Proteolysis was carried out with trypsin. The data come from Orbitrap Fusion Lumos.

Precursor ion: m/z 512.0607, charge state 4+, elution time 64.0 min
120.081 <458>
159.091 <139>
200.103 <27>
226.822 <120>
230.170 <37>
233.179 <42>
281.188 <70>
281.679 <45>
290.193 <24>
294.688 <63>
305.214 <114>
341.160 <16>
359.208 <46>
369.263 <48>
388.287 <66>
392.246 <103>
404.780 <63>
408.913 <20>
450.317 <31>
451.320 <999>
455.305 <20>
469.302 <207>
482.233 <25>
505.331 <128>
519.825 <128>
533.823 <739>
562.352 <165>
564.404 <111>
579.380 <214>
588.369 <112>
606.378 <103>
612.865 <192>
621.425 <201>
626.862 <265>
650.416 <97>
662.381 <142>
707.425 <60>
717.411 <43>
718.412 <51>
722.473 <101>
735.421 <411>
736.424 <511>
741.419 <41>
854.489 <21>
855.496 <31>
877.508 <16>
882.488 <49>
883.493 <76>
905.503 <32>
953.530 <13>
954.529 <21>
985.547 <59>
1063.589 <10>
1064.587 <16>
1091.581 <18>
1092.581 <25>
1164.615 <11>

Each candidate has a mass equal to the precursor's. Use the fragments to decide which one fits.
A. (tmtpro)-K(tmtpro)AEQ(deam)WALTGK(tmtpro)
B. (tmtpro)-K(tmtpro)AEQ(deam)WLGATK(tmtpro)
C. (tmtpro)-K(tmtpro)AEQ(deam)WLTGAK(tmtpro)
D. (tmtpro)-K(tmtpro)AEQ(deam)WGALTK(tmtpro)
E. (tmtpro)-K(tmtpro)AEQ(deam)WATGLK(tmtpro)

E - (tmtpro)-K(tmtpro)AEQ(deam)WATGLK(tmtpro).

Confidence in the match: 99%
Fragment matches: y1 451.320, y2 564.404, y3 621.425, y4 722.473, b1^2 369.263, b2^2 404.780, b3^2 469.302, b4^2 533.823, b5^2 626.862, b6^2 662.381, b8^2 741.419, W immonium 159.091, intact tag 305.214